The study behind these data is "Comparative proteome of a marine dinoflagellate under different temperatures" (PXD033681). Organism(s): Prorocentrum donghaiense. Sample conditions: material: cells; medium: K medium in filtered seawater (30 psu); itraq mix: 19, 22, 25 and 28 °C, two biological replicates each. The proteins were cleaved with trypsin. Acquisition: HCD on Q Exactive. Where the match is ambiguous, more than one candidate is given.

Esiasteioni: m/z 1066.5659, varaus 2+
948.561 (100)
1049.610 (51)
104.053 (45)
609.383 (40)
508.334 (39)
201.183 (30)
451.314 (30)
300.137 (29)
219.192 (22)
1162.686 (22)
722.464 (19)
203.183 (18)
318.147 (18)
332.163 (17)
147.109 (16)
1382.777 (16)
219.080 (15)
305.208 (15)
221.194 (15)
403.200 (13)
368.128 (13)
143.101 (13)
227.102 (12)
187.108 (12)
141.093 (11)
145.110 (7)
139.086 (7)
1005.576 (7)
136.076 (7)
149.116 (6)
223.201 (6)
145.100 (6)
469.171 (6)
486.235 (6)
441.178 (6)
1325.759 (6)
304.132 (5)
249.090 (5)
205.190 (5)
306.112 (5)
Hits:
1. VSMLATM[Oxidation]GYITPEITGK[iTRAQ8plex] (0.80)
2. VSMLATM[Oxidation]GYITPELTGK[iTRAQ8plex] (0.20)
These differ only by I and L, which have the same mass.
Neutral mass: 2131.117 Da
Peak labels, taking the likeliest candidate: 451.31 [y1], 508.33 [y2], 609.38 [y3], 722.46 [y4], 948.56 [y6], 1049.61 [y7], 1162.69 [y8], 1325.76 [y9], 1382.78 [y10], 187.11 [b2], 318.15 [b3], 300.14 [b3-H2O], 219.08 [int SM], 227.10 [int PE], 249.09 [int TM[Oxidation]], 306.11 [int TM[Oxidation]G], 332.16 [int SML], 368.13 [int M[Oxidation]GY], 403.20 [int SMLA], 469.17 [int TM[Oxidation]GY], 104.05 [imm M], 136.08 [imm Y]